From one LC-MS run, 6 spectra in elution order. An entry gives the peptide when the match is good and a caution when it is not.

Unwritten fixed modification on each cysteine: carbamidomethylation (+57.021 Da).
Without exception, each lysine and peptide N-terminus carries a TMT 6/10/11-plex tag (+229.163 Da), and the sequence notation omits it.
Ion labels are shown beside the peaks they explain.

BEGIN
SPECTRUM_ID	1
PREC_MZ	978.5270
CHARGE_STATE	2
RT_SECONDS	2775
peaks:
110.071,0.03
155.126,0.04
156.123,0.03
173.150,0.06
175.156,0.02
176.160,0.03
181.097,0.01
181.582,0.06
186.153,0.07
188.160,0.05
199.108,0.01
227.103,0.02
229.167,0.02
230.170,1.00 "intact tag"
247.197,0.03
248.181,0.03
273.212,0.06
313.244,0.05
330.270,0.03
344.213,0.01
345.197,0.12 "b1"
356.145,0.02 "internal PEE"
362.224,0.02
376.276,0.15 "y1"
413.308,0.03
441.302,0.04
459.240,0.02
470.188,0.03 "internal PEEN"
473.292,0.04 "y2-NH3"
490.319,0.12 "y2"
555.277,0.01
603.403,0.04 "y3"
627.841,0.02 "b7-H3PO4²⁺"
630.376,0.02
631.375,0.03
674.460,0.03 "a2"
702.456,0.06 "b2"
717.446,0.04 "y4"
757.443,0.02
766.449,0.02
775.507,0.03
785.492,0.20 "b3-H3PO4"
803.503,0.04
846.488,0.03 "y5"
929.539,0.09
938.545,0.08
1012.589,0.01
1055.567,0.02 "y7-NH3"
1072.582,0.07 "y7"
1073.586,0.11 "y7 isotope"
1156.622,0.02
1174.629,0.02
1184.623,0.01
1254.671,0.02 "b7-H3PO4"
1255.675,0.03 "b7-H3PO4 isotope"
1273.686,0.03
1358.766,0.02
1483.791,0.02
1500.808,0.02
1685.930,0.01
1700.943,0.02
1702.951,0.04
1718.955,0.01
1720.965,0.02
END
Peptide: DKT(ph)PEENINK picked at isotope +1
Conf.: almost certain, 99%
Modified residues: phosphorylation on T3
Elemental formula: C73[13C]12H143N17[15N]3O29P
Share of listed intensity explained: 61%
Protein's organism: Plasmodium falciparum

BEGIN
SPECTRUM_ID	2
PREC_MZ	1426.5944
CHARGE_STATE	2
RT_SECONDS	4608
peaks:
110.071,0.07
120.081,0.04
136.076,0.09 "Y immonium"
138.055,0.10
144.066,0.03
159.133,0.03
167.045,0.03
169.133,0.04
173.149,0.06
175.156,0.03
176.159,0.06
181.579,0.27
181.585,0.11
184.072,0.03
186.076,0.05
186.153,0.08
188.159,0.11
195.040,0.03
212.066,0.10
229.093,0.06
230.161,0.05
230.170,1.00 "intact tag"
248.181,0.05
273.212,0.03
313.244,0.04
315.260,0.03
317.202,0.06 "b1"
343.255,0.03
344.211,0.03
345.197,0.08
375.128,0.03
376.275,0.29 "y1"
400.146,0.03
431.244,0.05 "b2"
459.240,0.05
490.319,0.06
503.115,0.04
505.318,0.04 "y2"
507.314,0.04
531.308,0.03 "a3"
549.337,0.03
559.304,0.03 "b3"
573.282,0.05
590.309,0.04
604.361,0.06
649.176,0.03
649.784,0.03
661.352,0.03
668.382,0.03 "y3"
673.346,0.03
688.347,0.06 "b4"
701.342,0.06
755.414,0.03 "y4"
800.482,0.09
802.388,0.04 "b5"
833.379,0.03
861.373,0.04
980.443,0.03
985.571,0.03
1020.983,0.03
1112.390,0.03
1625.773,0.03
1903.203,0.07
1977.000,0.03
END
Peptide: SNQENY(ph)SSN(deam)YCYNYSYEK
Conf.: less likely, 30%
Other candidates: SNQENY(ph)SSNYCYN(deam)YSYEK (less likely, 25%); SNQENY(ph)SSNYCYNYSYEK picked at isotope +1 (less likely, 10%); SNQENYSSNYCYNY(ph)SYEK picked at isotope +1 (less likely, 5%)

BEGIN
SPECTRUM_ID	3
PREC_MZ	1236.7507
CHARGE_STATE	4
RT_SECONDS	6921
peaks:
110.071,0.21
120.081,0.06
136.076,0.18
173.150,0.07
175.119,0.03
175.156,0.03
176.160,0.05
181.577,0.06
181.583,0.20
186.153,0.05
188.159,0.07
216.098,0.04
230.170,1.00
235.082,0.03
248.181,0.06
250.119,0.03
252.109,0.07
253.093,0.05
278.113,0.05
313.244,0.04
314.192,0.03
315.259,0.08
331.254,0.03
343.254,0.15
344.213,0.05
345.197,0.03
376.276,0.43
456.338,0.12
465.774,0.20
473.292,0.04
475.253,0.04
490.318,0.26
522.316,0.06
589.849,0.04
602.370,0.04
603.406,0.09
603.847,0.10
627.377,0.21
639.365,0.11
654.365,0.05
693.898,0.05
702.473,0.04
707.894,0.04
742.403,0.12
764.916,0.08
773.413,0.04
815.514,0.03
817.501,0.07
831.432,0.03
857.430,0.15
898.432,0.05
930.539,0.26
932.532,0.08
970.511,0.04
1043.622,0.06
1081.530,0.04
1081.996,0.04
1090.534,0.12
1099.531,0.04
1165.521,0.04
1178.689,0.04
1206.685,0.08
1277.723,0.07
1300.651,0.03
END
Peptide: unknown

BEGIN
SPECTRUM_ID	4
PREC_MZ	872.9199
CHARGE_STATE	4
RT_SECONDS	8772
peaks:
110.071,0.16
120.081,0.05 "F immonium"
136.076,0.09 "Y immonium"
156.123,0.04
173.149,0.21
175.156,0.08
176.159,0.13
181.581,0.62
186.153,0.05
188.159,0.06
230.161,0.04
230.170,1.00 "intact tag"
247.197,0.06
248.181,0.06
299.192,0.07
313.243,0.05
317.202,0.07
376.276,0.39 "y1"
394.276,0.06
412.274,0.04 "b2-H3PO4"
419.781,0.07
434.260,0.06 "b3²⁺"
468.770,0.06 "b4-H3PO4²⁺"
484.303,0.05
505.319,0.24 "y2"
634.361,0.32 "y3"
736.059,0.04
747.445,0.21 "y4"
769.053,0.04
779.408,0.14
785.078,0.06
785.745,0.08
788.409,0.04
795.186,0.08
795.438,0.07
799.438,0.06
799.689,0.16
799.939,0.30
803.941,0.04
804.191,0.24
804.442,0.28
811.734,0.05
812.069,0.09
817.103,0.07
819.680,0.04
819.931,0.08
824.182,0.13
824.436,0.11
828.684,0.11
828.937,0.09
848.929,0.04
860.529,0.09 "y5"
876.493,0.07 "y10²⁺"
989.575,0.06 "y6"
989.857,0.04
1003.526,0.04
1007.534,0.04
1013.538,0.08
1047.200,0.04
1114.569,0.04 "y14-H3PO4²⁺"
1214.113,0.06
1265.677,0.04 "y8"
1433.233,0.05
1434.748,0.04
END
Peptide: S(ph)LKS(ph)EYS(ph)EDKEFEELIEEK
Conf.: more likely than not, 70%
Other candidates: S(ph)LKS(ph)EY(ph)SEDKEFEELIEEK (less likely, 20%)
Localization is not certain.
Protein's organism: Plasmodium falciparum

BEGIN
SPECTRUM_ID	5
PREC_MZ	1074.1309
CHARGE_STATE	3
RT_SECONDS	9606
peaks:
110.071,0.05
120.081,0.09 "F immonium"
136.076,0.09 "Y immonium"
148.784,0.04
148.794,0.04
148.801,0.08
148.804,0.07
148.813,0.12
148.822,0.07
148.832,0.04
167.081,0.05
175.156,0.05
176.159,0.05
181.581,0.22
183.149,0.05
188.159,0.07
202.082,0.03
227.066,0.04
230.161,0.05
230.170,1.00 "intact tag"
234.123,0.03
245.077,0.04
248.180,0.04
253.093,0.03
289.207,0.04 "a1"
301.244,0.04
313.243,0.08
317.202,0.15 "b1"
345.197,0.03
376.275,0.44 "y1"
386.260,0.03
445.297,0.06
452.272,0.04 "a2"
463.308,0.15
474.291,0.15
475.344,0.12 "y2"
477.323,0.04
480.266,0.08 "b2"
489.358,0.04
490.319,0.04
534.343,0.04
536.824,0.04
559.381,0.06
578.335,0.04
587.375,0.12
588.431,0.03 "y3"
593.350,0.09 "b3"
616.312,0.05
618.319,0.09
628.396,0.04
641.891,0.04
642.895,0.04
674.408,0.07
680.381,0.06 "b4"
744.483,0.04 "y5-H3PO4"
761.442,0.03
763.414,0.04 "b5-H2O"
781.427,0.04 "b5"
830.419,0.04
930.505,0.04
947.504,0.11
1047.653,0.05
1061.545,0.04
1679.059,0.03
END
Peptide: SYISTVS(ph)TQDNDSDQS(ph)NFS(ph)SLVK
Conf.: less likely, 15%
Other candidates: SYISTVS(ph)TQDNDSDQS(ph)NFSS(ph)LVK (less likely, 15%); SYISTVS(ph)TQDNDS(ph)DQSNFS(ph)SLVK (less likely, 10%); SYISTVS(ph)TQDNDS(ph)DQSNFSS(ph)LVK (less likely, 10%)
Localization is not certain.

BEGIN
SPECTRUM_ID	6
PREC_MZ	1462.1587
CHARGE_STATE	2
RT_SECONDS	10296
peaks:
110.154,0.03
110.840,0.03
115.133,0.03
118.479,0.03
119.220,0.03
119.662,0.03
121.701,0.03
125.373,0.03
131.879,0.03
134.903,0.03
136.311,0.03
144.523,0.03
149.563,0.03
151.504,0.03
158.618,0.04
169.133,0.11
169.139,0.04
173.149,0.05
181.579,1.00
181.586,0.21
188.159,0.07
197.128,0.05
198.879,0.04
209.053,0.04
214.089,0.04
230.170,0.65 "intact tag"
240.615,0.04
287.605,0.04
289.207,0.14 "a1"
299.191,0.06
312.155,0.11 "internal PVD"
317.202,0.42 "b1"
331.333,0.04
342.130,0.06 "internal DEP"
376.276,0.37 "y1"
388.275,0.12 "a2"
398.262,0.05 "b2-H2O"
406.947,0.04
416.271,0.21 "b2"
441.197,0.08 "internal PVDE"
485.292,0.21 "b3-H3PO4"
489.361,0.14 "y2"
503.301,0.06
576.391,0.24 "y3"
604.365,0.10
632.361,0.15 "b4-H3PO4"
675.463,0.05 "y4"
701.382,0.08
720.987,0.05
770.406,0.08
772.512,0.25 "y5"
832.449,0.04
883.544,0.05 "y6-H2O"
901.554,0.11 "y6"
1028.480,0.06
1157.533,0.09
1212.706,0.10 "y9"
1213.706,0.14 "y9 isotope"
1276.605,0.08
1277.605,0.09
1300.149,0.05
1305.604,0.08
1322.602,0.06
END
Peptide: SVS(ph)FS(ph)S(ph)EEEFIPVDEPVSLK
Conf.: about even, 40%

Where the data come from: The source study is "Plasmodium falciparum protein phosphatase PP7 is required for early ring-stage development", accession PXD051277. The sample was obtained from Plasmodium falciparum 3D7. The enzyme used for digestion was trypsin. Instrument used: Orbitrap Eclipse. Fragmentation used: HCD.